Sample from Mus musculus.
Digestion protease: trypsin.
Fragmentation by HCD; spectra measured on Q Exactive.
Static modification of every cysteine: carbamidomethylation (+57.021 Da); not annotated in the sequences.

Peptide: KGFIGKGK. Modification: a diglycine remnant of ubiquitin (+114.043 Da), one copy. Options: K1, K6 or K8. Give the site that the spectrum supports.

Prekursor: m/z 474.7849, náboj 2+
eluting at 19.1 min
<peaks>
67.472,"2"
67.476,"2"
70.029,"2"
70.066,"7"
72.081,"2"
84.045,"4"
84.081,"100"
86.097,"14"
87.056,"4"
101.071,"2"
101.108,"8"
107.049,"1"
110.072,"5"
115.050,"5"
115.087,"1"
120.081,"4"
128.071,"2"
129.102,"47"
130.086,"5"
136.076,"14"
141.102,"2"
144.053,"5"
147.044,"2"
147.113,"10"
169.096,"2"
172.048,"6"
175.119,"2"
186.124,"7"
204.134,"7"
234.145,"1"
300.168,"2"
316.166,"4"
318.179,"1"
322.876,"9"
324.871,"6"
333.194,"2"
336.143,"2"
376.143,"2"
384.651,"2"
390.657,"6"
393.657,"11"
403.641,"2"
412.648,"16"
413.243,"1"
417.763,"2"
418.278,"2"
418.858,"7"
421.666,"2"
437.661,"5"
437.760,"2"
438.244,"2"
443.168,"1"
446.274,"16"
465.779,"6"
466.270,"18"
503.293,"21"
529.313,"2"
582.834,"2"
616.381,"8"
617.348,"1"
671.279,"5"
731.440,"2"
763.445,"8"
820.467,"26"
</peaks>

Site: K6. Peptide: KGFIGK[GG]GK. Putting the modification on K6 matches y_1 at 147.113 and y_2 at 204.134; putting it on K8 does not. On the basis of b_4 at 446.274, b_5 at 503.293 and y_7 at 820.467, the site that fits is K6, not K1.

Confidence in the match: 99%
Peak annotations:
- Imm-K-NH3, 84.081
- Imm-L/I, 86.097
- a_1, 101.108
- Imm-F, 120.081
- y_1-H2O, 129.102
- y_1-NH3, 130.086
- y_1, 147.113
- b_2-NH3, 169.096
- b_2, 186.124
- y_2, 204.134
- b_3-NH3, 316.166
- int(GFI), 318.179
- b_3, 333.194
- a_4, 418.278
- b_4, 446.274
- p-H2O^2, 465.779
- p-NH3^2, 466.270
- b_5, 503.293
- y_5, 616.381
- y_6, 763.445
- y_7, 820.467